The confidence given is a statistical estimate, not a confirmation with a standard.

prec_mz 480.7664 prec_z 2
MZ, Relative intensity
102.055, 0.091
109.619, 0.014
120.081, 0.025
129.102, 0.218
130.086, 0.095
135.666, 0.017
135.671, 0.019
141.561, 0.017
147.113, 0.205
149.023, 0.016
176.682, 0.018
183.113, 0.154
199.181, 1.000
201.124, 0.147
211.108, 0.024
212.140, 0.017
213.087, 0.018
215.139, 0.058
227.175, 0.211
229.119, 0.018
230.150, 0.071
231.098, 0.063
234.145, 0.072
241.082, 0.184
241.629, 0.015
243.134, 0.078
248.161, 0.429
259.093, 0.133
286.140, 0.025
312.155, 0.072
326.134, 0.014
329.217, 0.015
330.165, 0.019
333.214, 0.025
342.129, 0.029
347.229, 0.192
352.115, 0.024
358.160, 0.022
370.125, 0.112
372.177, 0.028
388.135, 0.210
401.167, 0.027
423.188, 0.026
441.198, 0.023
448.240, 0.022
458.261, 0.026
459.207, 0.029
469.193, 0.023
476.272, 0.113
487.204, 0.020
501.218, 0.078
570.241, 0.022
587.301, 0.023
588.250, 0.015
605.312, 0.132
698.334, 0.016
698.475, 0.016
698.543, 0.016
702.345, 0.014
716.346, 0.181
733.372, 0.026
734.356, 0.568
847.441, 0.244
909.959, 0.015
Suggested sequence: LLEEEVTK
Estimated probability: 99%
Chemical formula: C42H73N9O16 | Calculated mass: 959.5175 Da | Matched intensity: 89% | Bond coverage: 7 of 7 | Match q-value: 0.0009 | Species: Mus musculus | Residues the ladder does not order: none
Peaks accounted for:
| m/z | ion |
|---|---|
| 147.113 | y1 |
| 248.161 | y2 |
| 347.229 | y3 |
| 476.272 | y4 |
| 605.312 | y5 |
| 734.356 | y6 |
| 847.441 | y7 |
| 227.175 | b2 |
| 129.102 | y1-H2O |
| 130.086 | y1-NH3 |
| 230.150 | y2-H2O |
| 329.217 | y3-H2O |
| 458.261 | y4-H2O |
| 587.301 | y5-H2O |
| 716.346 | y6-H2O |
| 199.181 | a2 |
| 183.113 | int VT-H2O |
| 201.124 | int VT |
| 215.139 | int LE-CO |
| 231.098 | int EE-CO |
| 241.082 | int EE-H2O |
| 243.134 | int LE |
| 259.093 | int EE |
| 312.155 | int EVT-H2O |
| 330.165 | int EVT |
| 358.160 | int EEV |
| 370.125 | int EEE-H2O |
| 372.177 | int LEE |
| 388.135 | int EEE |
| 459.207 | int EEVT |
| 487.204 | int EEEV |
| 501.218 | int LEEE |
| 102.055 | immonium E |
Further peaks fit a co-eluting peptide: EVDGLDVSK, 2+, precursor 481.25. Ions: b2 229.119, y2 234.145, y3 333.214, b4 401.167, y4 448.240, y7 733.372

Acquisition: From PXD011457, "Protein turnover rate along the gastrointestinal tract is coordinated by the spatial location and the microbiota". The sample is from Mus musculus. Experimental condition: fraction: SAX fraction pH 3. Peptides were generated by digestion with trypsin. Fragmentation method: HCD.